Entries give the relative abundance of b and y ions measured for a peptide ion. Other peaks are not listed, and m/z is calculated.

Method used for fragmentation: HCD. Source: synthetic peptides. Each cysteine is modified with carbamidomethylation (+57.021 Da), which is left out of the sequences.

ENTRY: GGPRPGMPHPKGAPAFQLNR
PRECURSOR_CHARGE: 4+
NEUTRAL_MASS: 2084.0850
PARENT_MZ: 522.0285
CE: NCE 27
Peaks
175.119 <2%> = y1 | 289.162 <5%> = y2 | 339.190 <3%> = y5^2 | 402.246 <14%> = y3 | 444.219 <3%> = b9^2
446.568 <3%> = b14^3 | 470.247 <8%> = b15^3 | 519.270 <7%> = b16^3 | 521.945 <19%> = y14^3 | 522.278 <100%> = b6
530.305 <16%> = y4 | 556.793 <1%> = b11^2 | 561.956 <5%> = b17^3 | 585.303 <1%> = b12^2 | 599.838 <1%> = y11^2
620.822 <8%> = b13^2 | 653.319 <5%> = b7 | 669.348 <3%> = b14^2 | 677.373 <7%> = y5 | 704.867 <29%> = b15^2
748.410 <1%> = y6 | 778.401 <13%> = b16^2 | 842.430 <1%> = b17^2 | 887.430 <3%> = b9
END

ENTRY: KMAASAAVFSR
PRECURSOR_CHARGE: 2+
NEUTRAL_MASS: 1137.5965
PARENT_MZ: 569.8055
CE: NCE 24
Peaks
175.119 <4%> = y1 | 260.143 <15%> = b2 | 331.180 <5%> = b3 | 402.217 <10%> = b4 | 409.219 <6%> = y3
489.249 <4%> = b5 | 505.758 <1%> = y10^2 | 508.288 <6%> = y4 | 560.286 <8%> = b6 | 579.325 <17%> = y5
631.323 <4%> = b7 | 650.362 <14%> = y6 | 730.392 <4%> = b8 | 737.394 <33%> = y7 | 808.431 <34%> = y8
877.460 <1%> = b9 | 879.468 <100%> = y9 | 1010.509 <79%> = y10
END

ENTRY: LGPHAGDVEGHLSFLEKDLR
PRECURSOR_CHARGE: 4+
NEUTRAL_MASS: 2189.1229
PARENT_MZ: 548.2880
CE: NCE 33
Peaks
171.113 <7%> = b2 | 175.119 <21%> = y1 | 266.166 <6%> = y4^2 | 268.166 <3%> = b3 | 288.203 <100%> = y2
324.659 <2%> = b7^2 | 330.687 <2%> = y5^2 | 387.229 <3%> = y6^2 | 395.200 <3%> = b12^3 | 403.230 <28%> = y3
405.224 <7%> = b4 | 419.903 <11%> = y10^3 | 438.910 <7%> = y11^3 | 460.764 <3%> = y7^2 | 476.262 <10%> = b5
481.925 <3%> = y12^3 | 504.280 <7%> = y8^2 | 514.947 <4%> = y13^3 | 531.325 <23%> = y4 | 535.754 <18%> = b11^2
553.290 <2%> = y14^3 | 560.822 <11%> = y9^2 | 572.297 <9%> = y15^3 | 592.296 <10%> = b12^2 | 595.976 <4%> = y16^3
629.351 <9%> = y10^2 | 634.983 <2%> = b18^3 | 635.812 <16%> = b13^2 | 641.662 <8%> = y17^3 | 648.310 <18%> = b7
657.862 <12%> = y11^2 | 660.367 <28%> = y5 | 709.347 <5%> = b14^2 | 722.383 <9%> = y12^2 | 747.378 <10%> = b8
765.889 <3%> = b15^2 | 771.917 <2%> = y13^2 | 773.452 <9%> = y6 | 829.431 <2%> = y14^2 | 857.942 <4%> = y15^2
876.421 <3%> = b9 | 893.460 <4%> = y16^2 | 894.457 <2%> = b17^2 | 920.520 <8%> = y7 | 933.442 <8%> = b10
1007.552 <20%> = y8
END

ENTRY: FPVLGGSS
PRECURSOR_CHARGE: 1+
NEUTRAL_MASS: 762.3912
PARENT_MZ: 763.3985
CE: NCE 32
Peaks
193.082 <3%> = y2 | 245.128 <99%> = b2 | 250.103 <6%> = y3 | 307.125 <5%> = y4 | 344.197 <100%> = b3
420.209 <45%> = y5 | 457.281 <44%> = b4 | 514.302 <14%> = b5 | 519.277 <3%> = y6 | 571.324 <9%> = b6
616.330 <37%> = y7 | 658.356 <8%> = b7
END

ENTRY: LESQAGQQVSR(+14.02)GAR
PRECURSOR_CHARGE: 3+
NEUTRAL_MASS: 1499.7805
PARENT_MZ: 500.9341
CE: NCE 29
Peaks
175.119 <1%> = y1 | 243.134 <13%> = b2 | 330.166 <1%> = b3 | 458.260 <1%> = y8^2 | 486.770 <17%> = y9^2
522.289 <28%> = y10^2 | 586.318 <11%> = y11^2 | 629.834 <100%> = y12^2 | 694.355 <25%> = y13^2
END

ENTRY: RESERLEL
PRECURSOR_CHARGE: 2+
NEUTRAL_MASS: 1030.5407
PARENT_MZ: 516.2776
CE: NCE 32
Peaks
132.102 <24%> = y1 | 261.145 <11%> = y2 | 286.151 <16%> = b2 | 329.667 <62%> = b5^2 | 373.183 <8%> = b3
374.229 <3%> = y3 | 386.209 <16%> = b6^2 | 450.730 <100%> = b7^2 | 502.226 <39%> = b4 | 530.330 <23%> = y4
658.327 <3%> = b5 | 659.372 <5%> = y5 | 746.404 <44%> = y6 | 875.447 <51%> = y7
END

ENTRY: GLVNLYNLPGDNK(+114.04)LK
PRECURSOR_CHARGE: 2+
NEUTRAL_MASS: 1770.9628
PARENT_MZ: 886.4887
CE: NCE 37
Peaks
147.113 <4%> = y1 | 171.113 <16%> = b2 | 260.197 <3%> = y2 | 270.181 <12%> = b3 | 384.224 <9%> = b4
443.243 <2%> = y7^2 | 497.308 <7%> = b5 | 502.335 <13%> = y3 | 616.378 <21%> = y4 | 731.405 <5%> = y5
788.426 <7%> = y6 | 885.479 <100%> = y7 | 998.563 <13%> = y8 | 1112.606 <10%> = y9 | 1275.669 <9%> = y10
END

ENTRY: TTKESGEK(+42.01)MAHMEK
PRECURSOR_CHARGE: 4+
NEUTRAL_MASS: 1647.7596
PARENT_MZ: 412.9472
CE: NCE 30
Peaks
147.113 <71%> = y1 | 203.103 <13%> = b2 | 272.631 <21%> = y4^2 | 276.155 <30%> = y2 | 306.151 <12%> = y7^3
308.150 <18%> = y5^2 | 368.172 <3%> = y9^3 | 373.670 <27%> = y6^2 | 407.196 <76%> = y3 | 458.723 <88%> = y7^2
460.240 <3%> = b4 | 482.895 <39%> = y12^3 | 516.578 <44%> = y13^3 | 523.244 <14%> = y8^2 | 544.255 <78%> = y4
547.272 <4%> = b5 | 551.755 <38%> = y9^2 | 595.271 <61%> = y10^2 | 604.294 <11%> = b6 | 615.292 <100%> = y5
659.792 <43%> = y11^2 | 723.839 <10%> = y12^2 | 746.332 <82%> = y6 | 916.438 <22%> = y7 | 1045.480 <3%> = y8
1102.502 <5%> = y9
END

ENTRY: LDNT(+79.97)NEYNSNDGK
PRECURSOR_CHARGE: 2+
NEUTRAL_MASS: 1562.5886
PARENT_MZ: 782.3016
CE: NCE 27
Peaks
147.113 <4%> = y1 | 204.134 <33%> = y2 | 229.118 <19%> = b2 | 319.161 <20%> = y3 | 343.161 <23%> = b3
433.204 <19%> = y4 | 520.236 <55%> = y5 | 634.279 <64%> = y6 | 638.218 <9%> = b5 | 668.246 <21%> = y11^2
725.760 <10%> = y12^2 | 767.261 <25%> = b6 | 797.342 <100%> = y7 | 926.385 <55%> = y8 | 930.324 <8%> = b7
1040.428 <37%> = y9 | 1044.367 <9%> = b8 | 1221.442 <9%> = y10 | 1245.442 <5%> = b10 | 1335.485 <8%> = y11
1360.469 <7%> = b11
END

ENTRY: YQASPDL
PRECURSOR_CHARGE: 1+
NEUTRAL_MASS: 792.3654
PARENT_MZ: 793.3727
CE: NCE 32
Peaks
247.129 <9%> = y2 | 292.129 <69%> = b2 | 344.182 <100%> = y3 | 363.166 <34%> = b3 | 431.214 <21%> = y4
450.198 <10%> = b4 | 502.251 <2%> = y5 | 662.278 <1%> = b6
END

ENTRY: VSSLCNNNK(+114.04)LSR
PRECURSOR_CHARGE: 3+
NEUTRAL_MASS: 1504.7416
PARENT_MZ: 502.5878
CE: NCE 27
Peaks
175.119 <12%> = y1 | 187.108 <32%> = b2 | 262.151 <35%> = y2 | 309.190 <1%> = y4^2 | 366.212 <3%> = y5^2
375.235 <44%> = y3 | 423.233 <3%> = y6^2 | 480.254 <6%> = y7^2 | 560.270 <71%> = y8^2 | 566.264 <1%> = b9^2
616.812 <35%> = y9^2 | 617.373 <9%> = y4 | 622.806 <2%> = b10^2 | 660.328 <67%> = y10^2 | 666.322 <1%> = b11^2
703.844 <100%> = y11^2 | 731.416 <17%> = y5 | 845.459 <15%> = y6 | 959.502 <30%> = y7 | 1119.532 <22%> = y8
END

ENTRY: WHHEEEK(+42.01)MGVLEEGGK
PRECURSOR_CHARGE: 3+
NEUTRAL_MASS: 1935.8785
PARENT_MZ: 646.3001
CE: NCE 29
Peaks
147.113 <4%> = y1 | 204.134 <3%> = y2 | 261.156 <20%> = y3 | 316.666 <3%> = y6^2 | 324.146 <10%> = b2
360.148 <2%> = b5^2 | 390.198 <20%> = y4 | 424.670 <3%> = b6^2 | 460.231 <3%> = y9^2 | 461.204 <10%> = b3
509.723 <100%> = b7^2 | 519.241 <28%> = y5 | 545.284 <4%> = y10^2 | 575.243 <13%> = b8^2 | 590.247 <7%> = b4
603.753 <26%> = b9^2 | 632.325 <66%> = y6 | 653.288 <7%> = b10^2 | 719.290 <7%> = b5 | 731.393 <20%> = y7
788.415 <100%> = y8 | 807.377 <4%> = y14^2 | 848.332 <21%> = b6 | 867.383 <3%> = b14^2 | 875.907 <2%> = y15^2
919.455 <44%> = y9 | 1018.438 <22%> = b7 | 1089.561 <4%> = y10 | 1149.478 <5%> = b8 | 1206.500 <5%> = b9
END